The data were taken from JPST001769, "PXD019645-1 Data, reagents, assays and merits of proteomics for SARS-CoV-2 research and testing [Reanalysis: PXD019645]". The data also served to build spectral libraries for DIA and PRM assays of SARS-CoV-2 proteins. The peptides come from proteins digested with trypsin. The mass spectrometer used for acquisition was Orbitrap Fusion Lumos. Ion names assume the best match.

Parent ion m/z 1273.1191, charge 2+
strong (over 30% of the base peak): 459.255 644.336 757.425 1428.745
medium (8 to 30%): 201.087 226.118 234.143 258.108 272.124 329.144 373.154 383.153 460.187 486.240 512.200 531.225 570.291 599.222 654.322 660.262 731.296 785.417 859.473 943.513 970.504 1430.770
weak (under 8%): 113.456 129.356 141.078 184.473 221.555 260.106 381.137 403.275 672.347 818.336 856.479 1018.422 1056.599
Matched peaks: b2 201.087 | int(QP) 226.118 | y2 234.143 | int(QE) 258.108 | int(MQ) 260.106 | b3 272.124 | int(QEA) 329.144 | int(PSGM) 373.154 | y4 459.255 | int(EAMQ) 460.187 | int(PSGML) 486.240 | b5 531.225 | y5-NH3 570.291 | y6 644.336 | b6 660.262 | b7 731.296 | y7 757.425 | b8 818.336 | y8 856.479 | y9 943.513 | b10 1018.422 | y10 1056.599 | y14 1428.745
Proposed sequence: AEAMQEASEAVPSGMLSVLGQPQSK
Posterior probability: 99%
Theoretical neutral mass: 2544.2200 Da
Precursor error: +1.4 ppm
Intensity explained: 80%
Bonds covered: 15 of 24
Measured neutral mass: 2544.224 Da